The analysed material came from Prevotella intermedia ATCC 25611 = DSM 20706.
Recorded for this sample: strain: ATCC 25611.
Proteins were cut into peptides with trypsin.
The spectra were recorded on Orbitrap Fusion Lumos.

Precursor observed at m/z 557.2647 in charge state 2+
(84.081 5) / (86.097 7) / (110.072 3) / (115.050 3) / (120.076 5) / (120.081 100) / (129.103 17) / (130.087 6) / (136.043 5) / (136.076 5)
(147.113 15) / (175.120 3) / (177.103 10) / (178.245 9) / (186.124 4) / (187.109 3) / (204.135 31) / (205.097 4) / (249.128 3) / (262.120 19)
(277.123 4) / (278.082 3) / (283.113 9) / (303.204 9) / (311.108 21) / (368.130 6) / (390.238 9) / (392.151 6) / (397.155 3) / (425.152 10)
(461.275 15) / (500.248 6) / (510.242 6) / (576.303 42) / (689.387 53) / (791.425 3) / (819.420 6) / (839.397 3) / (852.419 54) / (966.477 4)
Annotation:
147.113 → y1
204.135 → y2
303.204 → y3
390.238 → y4
461.275 → y5
576.303 → y6
689.387 → y7
852.419 → y8
500.248 → y9++
115.050 → b2
262.120 → b3
425.152 → b4
129.103 → y1-H2O
130.087 → y1-NH3
186.124 → y2-H2O
187.109 → y2-NH3
397.155 → a4
177.103 → GF-CO internal
205.097 → GF internal
249.128 → M[Dioxidation]L-CO internal
277.123 → M[Dioxidation]L internal
283.113 → FM[Dioxidation]-CO internal
311.108 → FM[Dioxidation] internal
368.130 → GFM[Dioxidation] internal
392.151 → M[Dioxidation]LD internal
84.081 → Imm-K-NH3
86.097 → Imm-L/I
120.081 → Imm-F
Call: GGFM[Dioxidation]LDASVGK 90%
Modifications: dioxidation on M4
Molecular formula: C47H76N12O17S
Theoretical neutral mass: 1112.5172 Da
Precursor mass error: -2.1 ppm
Matched intensity: 90%
Bond coverage: 9 of 10
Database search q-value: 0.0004
Observed mass: 1112.515 Da